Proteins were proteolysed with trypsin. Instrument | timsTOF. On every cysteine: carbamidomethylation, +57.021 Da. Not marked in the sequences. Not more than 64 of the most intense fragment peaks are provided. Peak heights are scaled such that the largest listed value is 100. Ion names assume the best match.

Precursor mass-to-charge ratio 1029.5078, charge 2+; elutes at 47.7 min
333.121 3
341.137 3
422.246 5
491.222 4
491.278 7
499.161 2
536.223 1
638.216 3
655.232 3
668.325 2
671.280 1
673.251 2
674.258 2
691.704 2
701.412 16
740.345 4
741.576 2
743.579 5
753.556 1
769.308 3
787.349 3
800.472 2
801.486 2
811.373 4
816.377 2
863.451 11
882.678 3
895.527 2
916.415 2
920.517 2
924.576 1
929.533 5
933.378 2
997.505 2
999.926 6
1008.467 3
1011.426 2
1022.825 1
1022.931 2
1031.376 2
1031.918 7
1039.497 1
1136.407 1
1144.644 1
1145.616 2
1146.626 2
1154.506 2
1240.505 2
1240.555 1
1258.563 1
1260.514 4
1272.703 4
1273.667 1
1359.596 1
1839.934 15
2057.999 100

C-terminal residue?
That is lysine (K).

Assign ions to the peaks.
491.278,y5
701.412,y7 +PI
800.472,y8 +V
929.533,y9 +E
1144.644,y11 +NT
1272.703,y12 +Q
863.451,y16^2
1839.934,y17 +N
333.121,b3 +AM[Oxidation]N
673.251,b6 +PQD
769.308,b7-NH3
1011.426,b9-NH3
1240.505,b11-H2O
997.505,precursor-CH4SO^2
2057.999,precursor

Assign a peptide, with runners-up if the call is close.
AM[Oxidation]NPQDLQNTEVPIATTAK - 99%

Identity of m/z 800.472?
Ion y8 is the peak at m/z 800.472: the last 8 residues (VPIATTAK), charge 1+.